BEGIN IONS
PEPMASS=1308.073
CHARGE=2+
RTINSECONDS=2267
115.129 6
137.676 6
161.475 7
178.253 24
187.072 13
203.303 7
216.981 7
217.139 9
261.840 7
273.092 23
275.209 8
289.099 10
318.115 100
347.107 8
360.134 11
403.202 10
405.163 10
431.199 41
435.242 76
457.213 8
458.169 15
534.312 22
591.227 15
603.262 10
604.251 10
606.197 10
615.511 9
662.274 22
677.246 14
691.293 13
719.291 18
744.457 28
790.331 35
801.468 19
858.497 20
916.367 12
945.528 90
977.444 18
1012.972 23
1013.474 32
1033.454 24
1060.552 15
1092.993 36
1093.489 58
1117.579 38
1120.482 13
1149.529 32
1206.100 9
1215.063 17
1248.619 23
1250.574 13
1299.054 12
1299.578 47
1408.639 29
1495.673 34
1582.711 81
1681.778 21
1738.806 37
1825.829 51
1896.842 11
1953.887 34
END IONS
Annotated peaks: 275.21 y(2) +KK, 435.24 y(3) +C[Carbamidomethyl], 534.31 y(4) +V, 744.46 y(6) +PL, 801.47 y(7) +G, 858.50 y(8) +G, 945.53 y(9) +S, 1060.55 y(10) +D, 1117.58 y(11) +G, 1248.62 y(12) +M, 1408.64 y(13) +C[Carbamidomethyl], 1495.67 y(14) +S, 1582.71 y(15) +S, 1681.78 y(16) +V, 1738.81 y(17) +G, 1825.83 y(18) +S, 1896.84 y(19) +A, 1953.89 y(20) +G, 977.44 y(20) 2+, 1012.97 y(21) 2+ +A, 1092.99 y(22) 2+ +C[Carbamidomethyl], 1149.53 y(23) 2+ +I, 1215.06 y(24) 2+ +M, 1250.57 y(25) 2+ +A, 187.07 b(2) +DA, 318.12 b(3) +M, 431.20 b(4) +I, 591.23 b(5) +C[Carbamidomethyl], 662.27 b(6) +A, 719.29 b(7) +G, 790.33 b(8) +A, 1033.45 b(11) +SGV, 1120.48 b(12) +S, 916.37 b(10)-H2O, 403.20 a(4), 691.29 a(7), 1299.05 prec-H2O 2+, 1299.58 prec-NH3 2+, 289.10 int. C[Carbamidomethyl]AG, 360.13 int. C[Carbamidomethyl]AGA, 405.16 int. MIC[Carbamidomethyl], 1013.47 y(21) 2+ isotope, 1093.49 y(22) 2+ isotope
Candidate peptides:
  DAMIC[Carbamidomethyl]AGASGVSSC[Carbamidomethyl]MGDSGGPLVC[Carbamidomethyl]KK (confidence 99%)
Molecular formula: C103H175N31O38S5
Cleavages seen: 23 of 25
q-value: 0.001
Neutral mass: 2614.131 Da

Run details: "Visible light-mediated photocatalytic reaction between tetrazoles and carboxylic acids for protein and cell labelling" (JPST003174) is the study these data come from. The protein sample was treated with trypsin for digestion. How were the ions fragmented? By HCD.